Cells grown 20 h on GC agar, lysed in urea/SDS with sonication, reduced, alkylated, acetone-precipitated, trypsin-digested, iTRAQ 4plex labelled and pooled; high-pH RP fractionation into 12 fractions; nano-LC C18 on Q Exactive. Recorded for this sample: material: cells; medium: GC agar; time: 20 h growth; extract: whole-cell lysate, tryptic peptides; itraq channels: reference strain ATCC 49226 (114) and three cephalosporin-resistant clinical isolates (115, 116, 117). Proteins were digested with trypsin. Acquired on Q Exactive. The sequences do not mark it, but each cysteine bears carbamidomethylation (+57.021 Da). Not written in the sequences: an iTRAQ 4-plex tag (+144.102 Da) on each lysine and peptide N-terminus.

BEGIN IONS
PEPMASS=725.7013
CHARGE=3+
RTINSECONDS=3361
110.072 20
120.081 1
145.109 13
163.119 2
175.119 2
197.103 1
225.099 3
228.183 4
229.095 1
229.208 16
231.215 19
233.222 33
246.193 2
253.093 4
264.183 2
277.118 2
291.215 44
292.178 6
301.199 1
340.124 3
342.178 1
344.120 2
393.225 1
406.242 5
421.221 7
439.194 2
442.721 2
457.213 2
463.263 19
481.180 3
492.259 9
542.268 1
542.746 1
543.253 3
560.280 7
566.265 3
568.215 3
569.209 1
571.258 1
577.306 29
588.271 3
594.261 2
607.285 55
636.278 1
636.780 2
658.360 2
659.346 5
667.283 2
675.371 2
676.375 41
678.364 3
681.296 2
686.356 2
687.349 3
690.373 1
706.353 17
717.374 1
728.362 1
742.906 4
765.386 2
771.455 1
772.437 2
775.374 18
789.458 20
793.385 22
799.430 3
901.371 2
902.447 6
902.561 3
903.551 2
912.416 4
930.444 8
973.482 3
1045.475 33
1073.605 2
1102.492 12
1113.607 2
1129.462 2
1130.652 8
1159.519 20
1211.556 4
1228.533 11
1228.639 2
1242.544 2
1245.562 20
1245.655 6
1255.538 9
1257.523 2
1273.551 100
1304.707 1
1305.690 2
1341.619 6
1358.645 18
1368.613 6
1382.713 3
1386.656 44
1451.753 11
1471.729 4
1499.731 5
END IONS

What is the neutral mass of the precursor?
The m/z less the proton mass (1.00728), all multiplied by 3, is 2174.082 Da.

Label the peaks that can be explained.
291.215: y_1 +K, 406.242: y_2 +D, 463.263: y_3 +G, 577.306: y_4 +N, 676.375: y_5 +V, 789.458: y_6 +I, 1073.605: y_9 +GNL, 1245.655: y_11 +DG, 1382.713: y_12 +H, 292.178: b_1 +F, 421.221: b_2 +E, 492.259: b_3 +A, 607.285: b_4 +D, 706.353: b_5 +V, 793.385: b_6 +S, 930.444: b_7 +H, 1045.475: b_8 +D, 1102.492: b_9 +G, 1159.519: b_10 +G, 1273.551: b_11 +N, 1499.731: b_13 +LI, 560.280: y_4-NH3, 658.360: y_5-H2O, 659.346: y_5-NH3, 771.455: y_6-H2O, 772.437: y_6-NH3, 1113.607: y_10-NH3, 1228.639: y_11-NH3, 775.374: b_6-H2O, 542.746: b_9-H2O++, 571.258: b_10-H2O++, 1255.538: b_11-H2O, 264.183: a_1, 393.225: a_2, 765.386: a_6, 902.447: a_7, 1245.562: a_11, 1471.729: a_13, 197.103: SH-CO internal, 225.099: SH internal, 229.095: GGN internal, 253.093: HD internal, 340.124: SHD internal, 342.178: GGNL internal, 344.120: DGGN internal, 439.194: DVSH internal, 110.072: imm H, 120.081: imm F, 145.109: intact tag

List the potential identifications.
FEADVSHDGGNLIVNGDK - secure